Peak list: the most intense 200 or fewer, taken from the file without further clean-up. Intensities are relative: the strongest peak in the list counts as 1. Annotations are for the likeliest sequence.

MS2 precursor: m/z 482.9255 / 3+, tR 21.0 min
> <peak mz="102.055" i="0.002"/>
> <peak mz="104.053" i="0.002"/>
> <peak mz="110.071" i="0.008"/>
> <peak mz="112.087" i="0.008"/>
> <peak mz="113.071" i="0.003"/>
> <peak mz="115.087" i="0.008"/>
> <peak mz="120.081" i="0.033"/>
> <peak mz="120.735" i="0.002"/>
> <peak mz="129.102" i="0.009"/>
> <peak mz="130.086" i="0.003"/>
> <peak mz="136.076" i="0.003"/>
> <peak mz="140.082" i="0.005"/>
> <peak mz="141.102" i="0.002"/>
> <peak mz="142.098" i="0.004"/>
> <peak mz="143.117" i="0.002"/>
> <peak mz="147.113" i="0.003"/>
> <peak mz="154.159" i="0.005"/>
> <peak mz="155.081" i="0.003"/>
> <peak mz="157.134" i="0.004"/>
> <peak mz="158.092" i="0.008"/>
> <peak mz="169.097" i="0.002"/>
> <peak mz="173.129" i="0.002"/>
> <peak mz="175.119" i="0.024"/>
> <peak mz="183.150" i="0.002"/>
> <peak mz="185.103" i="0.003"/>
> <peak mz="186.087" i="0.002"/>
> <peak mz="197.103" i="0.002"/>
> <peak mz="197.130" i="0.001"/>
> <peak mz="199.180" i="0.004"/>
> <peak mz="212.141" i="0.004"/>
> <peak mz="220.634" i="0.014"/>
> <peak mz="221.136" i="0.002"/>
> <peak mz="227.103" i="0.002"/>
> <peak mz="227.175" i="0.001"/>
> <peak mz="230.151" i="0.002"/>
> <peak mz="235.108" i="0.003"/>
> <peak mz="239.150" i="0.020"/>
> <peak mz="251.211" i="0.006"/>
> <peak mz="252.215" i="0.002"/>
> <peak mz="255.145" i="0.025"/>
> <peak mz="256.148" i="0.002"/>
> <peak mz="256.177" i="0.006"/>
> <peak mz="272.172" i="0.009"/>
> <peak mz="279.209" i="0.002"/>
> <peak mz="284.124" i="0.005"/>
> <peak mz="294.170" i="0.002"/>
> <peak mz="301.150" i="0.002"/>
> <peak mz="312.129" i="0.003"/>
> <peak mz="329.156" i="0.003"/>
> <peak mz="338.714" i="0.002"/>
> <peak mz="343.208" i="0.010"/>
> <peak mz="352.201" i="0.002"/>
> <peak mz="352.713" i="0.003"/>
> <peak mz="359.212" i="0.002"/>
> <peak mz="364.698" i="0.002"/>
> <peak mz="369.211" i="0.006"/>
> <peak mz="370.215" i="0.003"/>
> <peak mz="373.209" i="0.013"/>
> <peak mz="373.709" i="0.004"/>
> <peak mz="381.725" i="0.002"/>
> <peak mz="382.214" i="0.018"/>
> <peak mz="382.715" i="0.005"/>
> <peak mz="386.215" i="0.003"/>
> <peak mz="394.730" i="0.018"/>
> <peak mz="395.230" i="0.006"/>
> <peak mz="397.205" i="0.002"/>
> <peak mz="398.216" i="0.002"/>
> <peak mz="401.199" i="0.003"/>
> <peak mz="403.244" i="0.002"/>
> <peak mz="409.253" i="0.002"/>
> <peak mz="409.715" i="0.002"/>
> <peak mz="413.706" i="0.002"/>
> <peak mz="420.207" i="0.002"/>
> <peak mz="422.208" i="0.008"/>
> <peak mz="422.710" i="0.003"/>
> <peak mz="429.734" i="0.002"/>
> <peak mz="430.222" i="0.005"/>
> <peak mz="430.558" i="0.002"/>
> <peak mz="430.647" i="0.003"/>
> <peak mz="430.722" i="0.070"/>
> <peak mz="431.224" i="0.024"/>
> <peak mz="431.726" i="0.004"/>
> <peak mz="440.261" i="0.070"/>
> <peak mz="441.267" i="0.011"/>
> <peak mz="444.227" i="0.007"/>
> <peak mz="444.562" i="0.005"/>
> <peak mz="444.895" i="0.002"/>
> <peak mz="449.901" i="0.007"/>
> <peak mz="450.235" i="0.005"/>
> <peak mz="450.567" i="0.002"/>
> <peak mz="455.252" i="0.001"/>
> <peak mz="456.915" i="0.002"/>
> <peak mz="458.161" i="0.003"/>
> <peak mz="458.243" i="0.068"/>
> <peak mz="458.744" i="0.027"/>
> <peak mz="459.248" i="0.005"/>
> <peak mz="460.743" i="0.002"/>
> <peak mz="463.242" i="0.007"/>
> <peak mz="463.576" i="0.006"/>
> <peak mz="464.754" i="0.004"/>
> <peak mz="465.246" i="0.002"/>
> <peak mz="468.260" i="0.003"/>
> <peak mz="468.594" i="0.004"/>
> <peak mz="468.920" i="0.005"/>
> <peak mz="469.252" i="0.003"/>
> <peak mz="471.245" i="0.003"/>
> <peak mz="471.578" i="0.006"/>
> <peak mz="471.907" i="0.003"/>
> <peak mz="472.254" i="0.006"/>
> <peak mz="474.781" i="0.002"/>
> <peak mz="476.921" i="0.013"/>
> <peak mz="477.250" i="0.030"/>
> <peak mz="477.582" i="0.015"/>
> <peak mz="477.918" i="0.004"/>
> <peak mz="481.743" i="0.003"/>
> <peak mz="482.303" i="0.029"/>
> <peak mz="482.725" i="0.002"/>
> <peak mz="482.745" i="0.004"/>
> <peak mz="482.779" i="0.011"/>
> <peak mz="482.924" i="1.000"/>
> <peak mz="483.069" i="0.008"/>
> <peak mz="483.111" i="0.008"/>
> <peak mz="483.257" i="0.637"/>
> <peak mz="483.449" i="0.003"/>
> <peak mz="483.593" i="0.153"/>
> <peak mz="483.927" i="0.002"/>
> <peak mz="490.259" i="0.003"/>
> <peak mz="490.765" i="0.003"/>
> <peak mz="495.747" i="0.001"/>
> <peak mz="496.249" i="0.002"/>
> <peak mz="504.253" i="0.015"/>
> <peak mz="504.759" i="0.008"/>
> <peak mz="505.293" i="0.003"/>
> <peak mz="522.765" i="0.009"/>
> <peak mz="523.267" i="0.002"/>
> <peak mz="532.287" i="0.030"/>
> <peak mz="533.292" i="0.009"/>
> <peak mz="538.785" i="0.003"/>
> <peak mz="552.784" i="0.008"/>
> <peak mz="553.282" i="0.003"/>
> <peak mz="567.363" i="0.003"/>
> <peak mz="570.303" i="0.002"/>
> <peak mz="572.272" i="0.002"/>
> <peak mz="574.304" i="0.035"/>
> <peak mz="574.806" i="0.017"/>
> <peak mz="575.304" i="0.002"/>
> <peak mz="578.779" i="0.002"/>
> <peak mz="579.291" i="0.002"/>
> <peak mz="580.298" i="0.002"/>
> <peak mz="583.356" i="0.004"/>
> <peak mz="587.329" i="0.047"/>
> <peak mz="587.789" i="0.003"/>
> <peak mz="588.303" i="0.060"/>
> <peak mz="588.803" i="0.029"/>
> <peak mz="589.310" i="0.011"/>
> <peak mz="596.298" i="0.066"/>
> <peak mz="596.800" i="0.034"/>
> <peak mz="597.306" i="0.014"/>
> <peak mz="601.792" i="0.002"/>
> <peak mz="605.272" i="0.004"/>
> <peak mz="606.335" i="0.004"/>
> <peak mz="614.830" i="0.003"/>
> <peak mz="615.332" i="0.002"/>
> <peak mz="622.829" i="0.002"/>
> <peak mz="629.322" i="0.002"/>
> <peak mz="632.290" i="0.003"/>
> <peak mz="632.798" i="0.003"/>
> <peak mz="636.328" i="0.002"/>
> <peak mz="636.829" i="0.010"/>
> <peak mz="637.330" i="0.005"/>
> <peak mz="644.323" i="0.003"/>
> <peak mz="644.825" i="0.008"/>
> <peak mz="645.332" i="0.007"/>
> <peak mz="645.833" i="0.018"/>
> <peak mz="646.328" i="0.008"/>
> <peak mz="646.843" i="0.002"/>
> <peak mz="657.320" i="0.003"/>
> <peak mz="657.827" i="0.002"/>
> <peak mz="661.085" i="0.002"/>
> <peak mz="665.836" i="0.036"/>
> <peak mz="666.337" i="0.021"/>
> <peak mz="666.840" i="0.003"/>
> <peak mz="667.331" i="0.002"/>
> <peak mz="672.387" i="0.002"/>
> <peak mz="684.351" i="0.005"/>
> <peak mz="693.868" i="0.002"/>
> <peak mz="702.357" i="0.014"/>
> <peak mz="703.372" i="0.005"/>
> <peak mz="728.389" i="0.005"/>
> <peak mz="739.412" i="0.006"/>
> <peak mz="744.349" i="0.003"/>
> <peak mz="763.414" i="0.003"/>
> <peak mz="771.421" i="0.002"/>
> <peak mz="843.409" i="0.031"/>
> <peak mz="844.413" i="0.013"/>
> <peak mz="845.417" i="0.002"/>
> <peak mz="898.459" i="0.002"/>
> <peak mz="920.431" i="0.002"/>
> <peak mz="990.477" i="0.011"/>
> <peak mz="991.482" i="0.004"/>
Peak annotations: 175.119 y1 +R; 272.172 y2 +P; 343.208 y3 +A; 440.261 y4 +P; 220.634 y4(2+); 587.329 y5 +F; 294.170 y5(2+); 702.357 y6 +D; 429.734 y7(2+) +R; 458.243 y8(2+) +G; 522.765 y9(2+) +E; 596.298 y10(2+) +F; 449.901 y11(3+) +R; 256.177 b2 +VR; 403.244 b3 +F; 532.287 b4 +E; 373.209 b6(2+) +GR; 430.722 b7(2+) +D; 504.253 b8(2+) +F; 552.784 b9(2+) +P; 588.303 b10(2+) +A; 636.829 b11(2+) +P; 158.092 y1-NH3; 255.145 y2-NH3; 570.303 y5-NH3; 684.351 y6-H2O; 898.459 y8-NH3; 587.789 y10-NH3(2+); 665.836 y11-NH3(2+); 239.150 b2-NH3; 120.081 b2-NH3(2+); 386.215 b3-NH3; 728.389 b6-NH3; 364.698 b6-NH3(2+); 843.409 b7-NH3; 422.208 b7-NH3(2+); 990.477 b8-NH3; 495.747 b8-NH3(2+); 579.291 b10-H2O(2+); 476.921 p-H2O(3+); 477.250 p-NH3(3+); 482.924 p(3+); 141.102 int PA-CO; 169.097 int PA; 329.156 int GRD; 102.055 imm E; 112.087 imm R-NH3; 221.136 y4(2+) 13C; 256.148 y2-NH3 13C; 373.709 b6(2+) 13C; 422.710 b7-NH3(2+) 13C; 431.224 b7(2+) 13C; 431.726 b7(2+) 13C2; 441.267 y4 13C; 450.235 y11(3+) 13C; 450.567 y11(3+) 13C2; 458.744 y8(2+) 13C; 459.248 y8(2+) 13C2; 477.582 p-NH3(3+) 13C; 477.918 p-NH3(3+) 13C2; 483.257 p(3+) 13C; 483.593 p(3+) 13C2; 483.927 p(3+) 13C3; 496.249 b8-NH3(2+) 13C; 504.759 b8(2+) 13C; 523.267 y9(2+) 13C; 533.292 b4 13C; 553.282 b9(2+) 13C; 588.803 b10(2+) 13C; 596.800 y10(2+) 13C; 597.306 y10(2+) 13C2; 637.330 b11(2+) 13C; 666.337 y11-NH3(2+) 13C; 666.840 y11-NH3(2+) 13C2; 844.413 b7-NH3 13C; 845.417 b7-NH3 13C2; 991.482 b8-NH3 13C
Peptide matches: {"VRFEGRDFPAPR": "99%"}
Chemical formula: C65H99N21O17 | Cleavages seen: 11 of 11 | Protein: LPS biosynthesis protein-like protein (Amuc_1750, B2UML2) | Position in protein: 277-288 | Neutral mass: 1445.755 Da

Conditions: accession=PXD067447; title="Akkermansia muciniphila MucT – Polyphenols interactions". Sample organism: Akkermansia muciniphila ATCC BAA-835. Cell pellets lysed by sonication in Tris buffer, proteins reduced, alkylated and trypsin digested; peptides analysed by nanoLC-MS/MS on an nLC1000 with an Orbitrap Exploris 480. The sample: strain: MucT (ATCC BAA-835); material: cells; medium: basal medium; treatment: vehicle control; time: 21 h. Peptides were produced with trypsin as the protease. Acquisition: HCD on Orbitrap Exploris 480.